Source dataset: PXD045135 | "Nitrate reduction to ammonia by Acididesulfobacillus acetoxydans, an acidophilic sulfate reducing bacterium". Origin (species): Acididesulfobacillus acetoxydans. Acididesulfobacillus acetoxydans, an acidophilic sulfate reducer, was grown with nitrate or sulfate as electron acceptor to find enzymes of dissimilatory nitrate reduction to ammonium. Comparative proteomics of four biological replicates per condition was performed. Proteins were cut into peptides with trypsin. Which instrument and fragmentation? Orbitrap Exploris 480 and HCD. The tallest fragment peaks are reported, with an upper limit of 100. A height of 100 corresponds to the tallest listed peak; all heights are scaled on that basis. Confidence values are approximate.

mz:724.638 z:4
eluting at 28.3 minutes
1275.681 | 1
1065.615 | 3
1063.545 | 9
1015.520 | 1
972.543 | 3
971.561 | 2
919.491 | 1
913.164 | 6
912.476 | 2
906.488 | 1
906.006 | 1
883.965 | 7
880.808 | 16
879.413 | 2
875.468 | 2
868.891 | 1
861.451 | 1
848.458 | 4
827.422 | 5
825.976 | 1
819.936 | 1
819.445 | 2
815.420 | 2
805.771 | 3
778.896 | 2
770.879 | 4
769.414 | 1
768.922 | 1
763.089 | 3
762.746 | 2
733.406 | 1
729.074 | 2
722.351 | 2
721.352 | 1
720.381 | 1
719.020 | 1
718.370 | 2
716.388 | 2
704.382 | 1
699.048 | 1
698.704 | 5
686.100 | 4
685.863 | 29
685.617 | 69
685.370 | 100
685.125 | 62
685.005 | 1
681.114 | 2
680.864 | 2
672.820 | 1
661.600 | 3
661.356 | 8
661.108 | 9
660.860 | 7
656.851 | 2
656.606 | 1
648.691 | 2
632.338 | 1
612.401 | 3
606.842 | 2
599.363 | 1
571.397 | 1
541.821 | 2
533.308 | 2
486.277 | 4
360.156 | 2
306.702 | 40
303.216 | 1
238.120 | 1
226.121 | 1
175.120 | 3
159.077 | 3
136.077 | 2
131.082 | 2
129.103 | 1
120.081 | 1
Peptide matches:
  ASPPQETSYRQPEQVLIPFDPALRR - fairly high
Share of listed intensity explained: 79% | Protein: Uncharacterized protein (DEACI_0238, A0A8S0XCY4) | Residues: 2-26 | Species: Acididesulfobacillus acetoxydans
Fragment ions: 120.081: imm(F) | 131.082: a_2 | 136.077: imm(Y) | 159.077: b_2 | 175.120: y_1 | 238.120: b_3-H2O | 306.702: y_5^2 | 360.156: int(PFD) | 486.277: y_8^2 | 599.363: y_10^2 | 612.401: y_5 | 660.860: y_22^4 | 661.108: y_22^4 isotope | 661.356: y_22^4 2nd isotope | 685.125: y_23^4 | 685.370: y_23^4 isotope | 685.617: y_23^4 2nd isotope | 685.863: y_23^4 3rd isotope | 720.381: parent-NH3^4 | 729.074: y_18^3 | 762.746: y_19^3 | 805.771: y_20^3 | 825.976: y_14^2 | 848.458: y_21^3 | 880.808: y_22^3 | 913.164: y_23^3